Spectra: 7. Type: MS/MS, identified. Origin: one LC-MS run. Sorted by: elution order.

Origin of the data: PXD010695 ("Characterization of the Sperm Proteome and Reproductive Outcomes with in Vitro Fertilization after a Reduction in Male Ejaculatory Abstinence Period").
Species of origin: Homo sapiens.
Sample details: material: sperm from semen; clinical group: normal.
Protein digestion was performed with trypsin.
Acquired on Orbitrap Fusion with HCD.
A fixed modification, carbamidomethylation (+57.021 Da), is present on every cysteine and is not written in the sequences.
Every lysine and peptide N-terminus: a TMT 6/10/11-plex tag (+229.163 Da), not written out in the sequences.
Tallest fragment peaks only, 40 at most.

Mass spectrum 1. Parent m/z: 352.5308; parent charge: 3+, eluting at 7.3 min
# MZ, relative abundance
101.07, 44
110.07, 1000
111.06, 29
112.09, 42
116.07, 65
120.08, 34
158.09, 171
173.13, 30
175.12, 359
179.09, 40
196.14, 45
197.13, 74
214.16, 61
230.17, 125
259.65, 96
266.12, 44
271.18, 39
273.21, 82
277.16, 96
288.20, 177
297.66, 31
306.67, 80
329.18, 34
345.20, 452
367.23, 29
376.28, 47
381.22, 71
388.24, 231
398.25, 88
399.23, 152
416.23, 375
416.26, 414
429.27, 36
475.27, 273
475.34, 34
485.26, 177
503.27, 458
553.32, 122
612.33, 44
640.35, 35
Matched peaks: immonium Q 101.07, immonium H 110.07, immonium R-NH3 112.09, y1-NH3 158.09, y1 175.12, tag ion 230.17, internal-HQ 266.12, y2-NH3 271.18, y4²⁺ 277.16, y2 288.20, b1 345.20, a2 388.24, y3-H2O 398.25, y3-NH3 399.23, b2 416.23, y3 416.26, a3 475.27, b3-H2O 485.26, b3 503.27, y4 553.32, y5 640.35
Best match: DASHQIR
Match probability: 99%
Mods: only the fixed ones; Calculated monoisotopic mass: 1054.5722 Da; Protein's organism: Homo sapiens; Measured neutral mass: 1054.571 Da

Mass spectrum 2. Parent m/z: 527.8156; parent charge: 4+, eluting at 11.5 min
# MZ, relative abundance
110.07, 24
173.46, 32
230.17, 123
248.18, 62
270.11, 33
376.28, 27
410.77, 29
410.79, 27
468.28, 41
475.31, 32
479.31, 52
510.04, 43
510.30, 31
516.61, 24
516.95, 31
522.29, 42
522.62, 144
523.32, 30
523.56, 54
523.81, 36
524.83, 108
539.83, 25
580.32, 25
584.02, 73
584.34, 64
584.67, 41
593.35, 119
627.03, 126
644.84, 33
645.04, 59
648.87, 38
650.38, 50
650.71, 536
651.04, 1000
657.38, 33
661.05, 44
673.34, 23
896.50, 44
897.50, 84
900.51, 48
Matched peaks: tag ion 230.17, y1 376.28, y3²⁺ 410.79, y4²⁺ 475.31, y6³⁺ 479.31, precursor-NH3⁴⁺ 523.56, precursor-NH3⁴⁺ iso1 523.81, y5²⁺ 539.83, b6²⁺ 580.32, y9³⁺ 584.02, b7²⁺ 644.84, b4 673.34
Best match: EGQEKEESKK
Match probability: 90%
Mods: only the fixed ones; Calculated monoisotopic mass: 2107.2296 Da; Protein's organism: Homo sapiens; Measured neutral mass: 2107.233 Da

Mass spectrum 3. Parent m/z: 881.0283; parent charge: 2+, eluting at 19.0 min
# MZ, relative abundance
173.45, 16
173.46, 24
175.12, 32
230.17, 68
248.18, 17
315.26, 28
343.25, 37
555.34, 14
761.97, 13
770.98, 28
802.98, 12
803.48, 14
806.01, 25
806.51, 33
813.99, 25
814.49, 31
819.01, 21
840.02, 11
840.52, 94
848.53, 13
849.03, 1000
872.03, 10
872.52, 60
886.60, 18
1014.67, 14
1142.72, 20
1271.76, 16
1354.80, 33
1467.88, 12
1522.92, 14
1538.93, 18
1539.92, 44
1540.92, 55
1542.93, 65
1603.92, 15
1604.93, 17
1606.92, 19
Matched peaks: y1 175.12, tag ion 230.17, a1 315.26, b1 343.25, b3-CH4SO 555.34, precursor-CH4SO²⁺ 849.03, precursor-H2O²⁺ 872.03, precursor-NH3²⁺ 872.52, y6 886.60, y7 1014.67, y8 1142.72, y9 1271.76, y10-CH4SO 1354.80
Best match: LM[+15.9949]EQQGALLKR
Match probability: 90%
Mods: oxidation on M2; Calculated monoisotopic mass: 1760.0384 Da; Protein's organism: Homo sapiens; Measured neutral mass: 1760.042 Da

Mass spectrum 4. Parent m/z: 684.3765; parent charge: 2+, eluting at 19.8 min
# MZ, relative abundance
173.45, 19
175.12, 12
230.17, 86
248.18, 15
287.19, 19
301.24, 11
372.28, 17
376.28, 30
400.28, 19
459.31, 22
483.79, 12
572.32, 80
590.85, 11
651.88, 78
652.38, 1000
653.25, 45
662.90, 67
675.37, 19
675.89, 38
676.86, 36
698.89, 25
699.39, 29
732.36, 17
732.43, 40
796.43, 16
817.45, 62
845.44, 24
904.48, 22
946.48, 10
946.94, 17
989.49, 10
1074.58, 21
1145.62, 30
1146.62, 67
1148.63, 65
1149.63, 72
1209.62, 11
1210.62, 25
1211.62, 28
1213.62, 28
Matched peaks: tag ion 230.17, b1 287.19, a2 372.28, y1 376.28, b2 400.28, y2-CH4SO 459.31, b4 572.32, precursor-CH4SO²⁺ 652.38, precursor-H2O²⁺ 675.37, b5 732.36, y4-CH4SO 732.43, y4 796.43, a6 817.45, b6 845.44, y6-CH4SO 904.48
Best match: GLGDCIM[+15.9949]K
Match probability: 90%
Mods: oxidation on M7; Calculated monoisotopic mass: 1366.7354 Da; Protein's organism: Homo sapiens; Measured neutral mass: 1366.738 Da

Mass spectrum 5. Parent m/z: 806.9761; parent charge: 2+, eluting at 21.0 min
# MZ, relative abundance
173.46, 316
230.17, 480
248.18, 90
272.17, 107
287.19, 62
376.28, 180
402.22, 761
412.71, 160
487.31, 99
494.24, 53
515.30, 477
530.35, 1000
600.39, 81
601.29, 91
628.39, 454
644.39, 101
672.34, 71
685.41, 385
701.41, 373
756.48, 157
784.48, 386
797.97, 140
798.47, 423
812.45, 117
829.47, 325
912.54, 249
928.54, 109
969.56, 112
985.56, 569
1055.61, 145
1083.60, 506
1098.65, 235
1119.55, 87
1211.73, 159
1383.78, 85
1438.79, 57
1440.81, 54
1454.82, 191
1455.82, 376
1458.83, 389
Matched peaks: tag ion 230.17, b1 287.19, y1 376.28, b2 402.22, a3 487.31, b3 515.30, y3 530.35, a4 600.39, b4 628.39, y4 644.39, b5 685.41, y5 701.41, a6 756.48, b6 784.48, precursor-H2O²⁺ 797.97, precursor-NH3²⁺ 798.47, y6-NH3 812.45, y6 829.47, b7 912.54, y7 928.54, b8 969.56, y8 985.56, a9 1055.61, b9 1083.60, y9 1098.65, y10 1211.73
Best match: GDIIGVQGNPGK
Match probability: 99%
Mods: only the fixed ones; Calculated monoisotopic mass: 1611.9350 Da; Protein's organism: Homo sapiens; Measured neutral mass: 1611.938 Da

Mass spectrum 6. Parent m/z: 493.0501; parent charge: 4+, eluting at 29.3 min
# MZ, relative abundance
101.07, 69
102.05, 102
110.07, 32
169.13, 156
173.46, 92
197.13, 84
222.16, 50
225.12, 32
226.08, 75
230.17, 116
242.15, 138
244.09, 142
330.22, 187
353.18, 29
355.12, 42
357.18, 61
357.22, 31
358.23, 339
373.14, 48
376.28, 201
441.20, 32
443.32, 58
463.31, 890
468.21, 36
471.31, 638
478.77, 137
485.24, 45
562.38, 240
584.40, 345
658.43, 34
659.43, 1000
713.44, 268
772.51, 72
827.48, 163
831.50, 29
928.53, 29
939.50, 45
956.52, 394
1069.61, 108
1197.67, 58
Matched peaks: immonium Q 101.07, immonium E 102.05, internal-PV-CO 169.13, internal-PV 197.13, internal-EN-H2O 226.08, tag ion 230.17, internal-LQ 242.15, internal-EN 244.09, y4²⁺ 330.22, internal-ENE-H2O 355.12, internal-LEN 357.18, b1 358.23, internal-ENE 373.14, y1 376.28, a2 443.32, y2 463.31, b2 471.31, internal-NELQ 485.24, y3 562.38, b3 584.40, y4 659.43, b4 713.44, y5 772.51, b5 827.48, a6 928.53, b6-NH3 939.50, b6 956.52, b7 1069.61, b8 1197.67
Best match: QILENELQIPVSK
Match probability: 99%
Mods: only the fixed ones; Calculated monoisotopic mass: 1968.1661 Da; Protein's organism: Homo sapiens; Measured neutral mass: 1968.171 Da

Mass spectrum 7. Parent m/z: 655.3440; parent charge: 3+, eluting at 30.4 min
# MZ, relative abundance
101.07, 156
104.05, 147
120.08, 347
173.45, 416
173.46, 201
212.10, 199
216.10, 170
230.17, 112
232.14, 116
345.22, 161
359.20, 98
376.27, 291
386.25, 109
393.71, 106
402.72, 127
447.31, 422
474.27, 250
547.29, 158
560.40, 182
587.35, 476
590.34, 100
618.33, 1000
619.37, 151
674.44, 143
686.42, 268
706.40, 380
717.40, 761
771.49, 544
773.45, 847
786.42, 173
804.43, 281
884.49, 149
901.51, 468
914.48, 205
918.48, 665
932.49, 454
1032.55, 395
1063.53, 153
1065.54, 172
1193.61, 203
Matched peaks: immonium Q 101.07, immonium M 104.05, internal-SQ 216.10, tag ion 230.17, y2 232.14, y3 345.22, y4 474.27, b3 547.29, y5 587.35, a4 590.34, b4 618.33, y6 686.42, b5 717.40, y7 773.45, b6-H2O 786.42, b6 804.43, y8-NH3 884.49, y8 901.51, b7-H2O 914.48, b7 932.49, y9 1032.55, b8 1063.53
Best match: TESAVSQMQSVIELGR
Match probability: 90%
Mods: only the fixed ones; Calculated monoisotopic mass: 1963.0247 Da; Protein's organism: Homo sapiens; Measured neutral mass: 1963.010 Da